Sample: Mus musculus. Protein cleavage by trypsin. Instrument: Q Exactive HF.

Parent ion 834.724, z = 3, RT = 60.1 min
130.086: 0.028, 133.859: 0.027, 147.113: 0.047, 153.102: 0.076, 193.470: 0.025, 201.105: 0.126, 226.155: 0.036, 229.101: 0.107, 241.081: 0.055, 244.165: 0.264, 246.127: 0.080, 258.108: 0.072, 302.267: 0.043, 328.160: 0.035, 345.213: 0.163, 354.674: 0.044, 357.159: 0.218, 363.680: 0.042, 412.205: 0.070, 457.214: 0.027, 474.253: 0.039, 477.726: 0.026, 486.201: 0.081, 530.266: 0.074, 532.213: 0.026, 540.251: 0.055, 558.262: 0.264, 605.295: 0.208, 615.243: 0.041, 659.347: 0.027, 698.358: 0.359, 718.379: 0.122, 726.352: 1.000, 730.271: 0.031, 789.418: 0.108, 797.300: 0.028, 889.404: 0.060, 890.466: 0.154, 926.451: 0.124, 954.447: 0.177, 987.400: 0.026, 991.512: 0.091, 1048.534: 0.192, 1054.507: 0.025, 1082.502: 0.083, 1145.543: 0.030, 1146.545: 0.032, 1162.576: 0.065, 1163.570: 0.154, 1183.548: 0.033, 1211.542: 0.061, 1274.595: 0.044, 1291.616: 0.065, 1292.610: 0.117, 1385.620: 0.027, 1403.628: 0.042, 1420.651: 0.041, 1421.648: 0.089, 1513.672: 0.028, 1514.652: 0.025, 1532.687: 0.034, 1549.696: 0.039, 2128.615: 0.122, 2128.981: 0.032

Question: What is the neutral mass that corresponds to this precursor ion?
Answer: The m/z less the proton mass (1.00728), all multiplied by 3, is 2501.150 Da.

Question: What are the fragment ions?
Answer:
147.11 y1 +K
244.17 y2 +P
345.21 y3 +T
474.25 y4 +E
605.30 y5 +M
718.38 y6 +I
789.42 y7 +A
890.47 y8 +T
991.51 y9 +T
1048.53 y10 +G
1162.58 y11 +N
1291.62 y12 +E
1420.65 y13 +E
457.21 b5
558.26 b6 +T
328.16 b7^2 +P
726.35 b8 +A
363.68 b8^2
412.21 b9^2 +P
954.45 b10 +M
477.73 b10^2
1082.50 b11 +Q
1211.54 b12 +E
130.09 y1-NH3
226.16 y2-H2O
1145.54 y11-NH3
1274.60 y12-NH3
1403.63 y13-NH3
540.25 b6-H2O
354.67 b8-H2O^2
530.27 a6
698.36 a8
926.45 a10
1054.51 a11
1183.55 a12
201.11 internal PM-CO
229.10 internal PM
258.11 internal QE
357.16 internal PMQ
486.20 internal PMQE
615.24 internal PMQEE
1146.55 y11-NH3 13C

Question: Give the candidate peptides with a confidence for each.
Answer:
* GRDAGTPAPMQEENGTTAIMETPK (prob. 0.99)